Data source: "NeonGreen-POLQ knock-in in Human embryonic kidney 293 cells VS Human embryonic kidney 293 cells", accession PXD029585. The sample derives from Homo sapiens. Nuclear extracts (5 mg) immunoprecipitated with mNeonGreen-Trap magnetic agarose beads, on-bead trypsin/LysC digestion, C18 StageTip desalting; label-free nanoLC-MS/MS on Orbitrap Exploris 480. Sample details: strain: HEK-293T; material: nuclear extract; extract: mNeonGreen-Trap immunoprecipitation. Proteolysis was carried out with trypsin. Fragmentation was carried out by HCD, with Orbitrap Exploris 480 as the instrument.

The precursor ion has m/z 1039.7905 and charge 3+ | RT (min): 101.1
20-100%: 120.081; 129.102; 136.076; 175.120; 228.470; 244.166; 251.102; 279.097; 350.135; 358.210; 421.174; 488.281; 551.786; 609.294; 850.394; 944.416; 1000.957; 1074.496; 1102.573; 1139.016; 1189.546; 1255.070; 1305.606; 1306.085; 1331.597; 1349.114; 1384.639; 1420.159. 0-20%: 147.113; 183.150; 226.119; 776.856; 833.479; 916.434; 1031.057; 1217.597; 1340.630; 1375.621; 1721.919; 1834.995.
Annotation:
| m/z | ion |
|---|---|
| 120.081 | Imm-F |
| 136.076 | Imm-Y |
| 175.120 | y1 |
| 251.102 | a2 |
| 279.097 | b2 |
| 350.135 | b3 |
| 421.174 | b4 |
| 488.281 | y4 |
| 551.786 | y9(2+) |
| 609.294 | y10(2+) |
| 776.856 | y13(2+) |
| 850.394 | y14(2+) |
| 944.416 | y16(2+) |
| 1000.957 | y17(2+) |
| 1074.496 | y18(2+) |
| 1102.573 | y9 |
| 1139.016 | y19(2+) |
| 1189.546 | y20(2+) |
| 1217.597 | y10 |
| 1255.070 | y21(2+) |
| 1305.606 | y22(2+) |
| 1349.114 | y23(2+) |
| 1375.621 | y24-18(2+) |
| 1384.639 | y24(2+) |
| 1420.159 | y25(2+) |
Best hit: DYAASTMTEFLGMFGYDDQNTRDELAR
How sure: very strong, 99%
Runners-up: none close
Calculated mass: 3116.3492 Da; Bonds covered: 16 of 26; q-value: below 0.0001; Protein match: Zinc finger protein castor homolog 1 (CASZ1, Q86V15); Precursor neutral mass: 3116.350 Da; Order not fixed by the main ion series: D1-Y2, G12-M13, G15-D17, Q19-D23, E24-A26